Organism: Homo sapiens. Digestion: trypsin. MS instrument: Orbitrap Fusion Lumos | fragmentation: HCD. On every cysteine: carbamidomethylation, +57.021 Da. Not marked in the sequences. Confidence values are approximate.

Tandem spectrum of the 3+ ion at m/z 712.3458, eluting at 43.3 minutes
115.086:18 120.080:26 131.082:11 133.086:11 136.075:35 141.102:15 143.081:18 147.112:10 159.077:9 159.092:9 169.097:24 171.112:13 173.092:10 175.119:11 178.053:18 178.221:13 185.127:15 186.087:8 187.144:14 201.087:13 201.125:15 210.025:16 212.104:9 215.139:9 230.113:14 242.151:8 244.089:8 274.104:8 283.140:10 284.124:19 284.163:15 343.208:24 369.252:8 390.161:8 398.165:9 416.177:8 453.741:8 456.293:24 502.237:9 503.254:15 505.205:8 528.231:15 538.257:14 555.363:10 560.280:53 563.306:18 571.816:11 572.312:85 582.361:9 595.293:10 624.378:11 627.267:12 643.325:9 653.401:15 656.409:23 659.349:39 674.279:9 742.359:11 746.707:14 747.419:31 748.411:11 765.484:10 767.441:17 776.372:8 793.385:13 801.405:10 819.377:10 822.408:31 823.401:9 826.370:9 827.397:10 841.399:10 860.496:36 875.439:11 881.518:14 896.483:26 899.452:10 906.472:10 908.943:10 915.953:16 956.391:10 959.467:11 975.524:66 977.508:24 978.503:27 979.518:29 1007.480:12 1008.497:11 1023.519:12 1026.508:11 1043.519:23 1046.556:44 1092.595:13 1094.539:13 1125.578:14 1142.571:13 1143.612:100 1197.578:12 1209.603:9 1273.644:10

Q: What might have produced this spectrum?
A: AASADSTTEGTPADGFTVLSTK[+8.0142]
Confidence: 0.99

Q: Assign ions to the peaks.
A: 115.086 -> a2 | 120.080 -> Imm-F | 143.081 -> b2 | 212.104 -> b3-H2O | 230.113 -> b3 | 274.104 -> internal SAD | 283.140 -> b4-H2O | 284.124 -> internal PAD | 343.208 -> y3 | 398.165 -> b5-H2O | 416.177 -> b5 | 456.293 -> y4 | 555.363 -> y5 | 563.306 -> y11-H2O(2+) | 572.312 -> y11(2+) | 656.409 -> y6 | 860.496 -> y8 | 908.943 -> y18-H2O(2+) | 975.524 -> y9 | 1046.556 -> y10 | 1143.612 -> y11